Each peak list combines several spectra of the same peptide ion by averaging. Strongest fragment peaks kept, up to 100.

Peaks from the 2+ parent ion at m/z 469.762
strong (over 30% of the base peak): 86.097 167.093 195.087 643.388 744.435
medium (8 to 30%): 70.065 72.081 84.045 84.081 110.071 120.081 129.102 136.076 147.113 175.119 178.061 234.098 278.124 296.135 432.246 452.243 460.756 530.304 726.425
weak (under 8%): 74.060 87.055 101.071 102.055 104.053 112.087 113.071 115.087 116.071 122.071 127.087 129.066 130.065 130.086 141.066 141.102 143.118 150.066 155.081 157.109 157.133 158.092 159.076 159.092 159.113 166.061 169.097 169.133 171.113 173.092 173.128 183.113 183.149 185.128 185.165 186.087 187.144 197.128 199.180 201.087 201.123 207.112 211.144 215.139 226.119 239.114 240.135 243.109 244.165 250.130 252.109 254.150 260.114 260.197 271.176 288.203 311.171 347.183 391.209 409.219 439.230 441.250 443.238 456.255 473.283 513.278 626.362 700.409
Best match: GHTLGNALR (0.99)
Elemental formula: C39H67N15O12
Calculated monoisotopic mass: 937.5094 Da
Share of listed intensity explained: 61%
Cleavages seen: 7 of 8
Protein: DNA-directed RNA polymerase subunit alpha (rpoA, P0A7Z4)
Species: Escherichia coli
What each peak is: 74.060 is immonium T, 86.097 is immonium L/I, 87.055 is immonium N, 110.071 is immonium H, 112.087 is immonium R-NH3, 143.118 is LG-CO internal, 157.109 is y_1-H2O, 157.133 is AL-CO internal, 158.092 is y_1-NH3, 167.093 is a_2, 171.113 is LG internal, 175.119 is y_1, 185.128 is AL internal, 186.087 is NA internal, 187.144 is TL-CO internal, 195.087 is b_2, 197.128 is TL-H2O internal, 215.139 is TL internal, 239.114 is HT internal, 243.109 is GNA internal, 271.176 is y_2-NH3, 278.124 is b_3-H2O, 288.203 is y_2, 296.135 is b_3, 391.209 is b_4-H2O, 409.219 is b_4, 432.246 is y_8-H2O++, 441.250 is y_8++, 456.255 is y_4-NH3, 460.756 is prec-H2O++, 473.283 is y_4, 513.278 is y_5-NH3, 530.304 is y_5, 626.362 is y_6-NH3, 643.388 is y_6, 726.425 is y_7-H2O, 744.435 is y_7

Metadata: Source species: Escherichia coli. The experiment used HCD for fragmentation.